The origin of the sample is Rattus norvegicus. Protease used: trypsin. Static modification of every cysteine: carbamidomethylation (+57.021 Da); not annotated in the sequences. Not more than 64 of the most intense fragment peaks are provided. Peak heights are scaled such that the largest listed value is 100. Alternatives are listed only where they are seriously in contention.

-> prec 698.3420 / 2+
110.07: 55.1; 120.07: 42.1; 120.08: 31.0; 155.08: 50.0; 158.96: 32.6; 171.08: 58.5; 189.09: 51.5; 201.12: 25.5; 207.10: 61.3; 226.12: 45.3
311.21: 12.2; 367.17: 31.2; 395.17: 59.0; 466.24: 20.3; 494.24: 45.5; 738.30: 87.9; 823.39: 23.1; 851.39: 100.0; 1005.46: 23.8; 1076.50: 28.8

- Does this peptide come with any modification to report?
  No, nothing to report.

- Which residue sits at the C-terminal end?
  Threonine [T].

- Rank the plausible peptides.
  AADHVEDLPGALST (confidence 0.99)

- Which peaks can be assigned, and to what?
  851.39 [b8] | 738.30 [b7] | 207.10 [y2] | 395.17 [b4] | 110.07 [Imm-H] | 189.09 [y2-H2O] | 155.08 [internal PG] | 494.24 [b5] | 226.12 [internal PGA] | 120.07 [y1] | 367.17 [a4] | 1076.50 [b11] | 201.12 [internal LS] | 1005.46 [b10] | 823.39 [a8] | 466.24 [a5]

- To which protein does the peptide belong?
  Hemoglobin subunit alpha-1/2 (Hba1, P01946), residues 70 to 83 (shared; other genes: 4).

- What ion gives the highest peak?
  The signal at m/z 851.39 is annotated b8: the first 8 residues (AADHVEDL), charge 1+.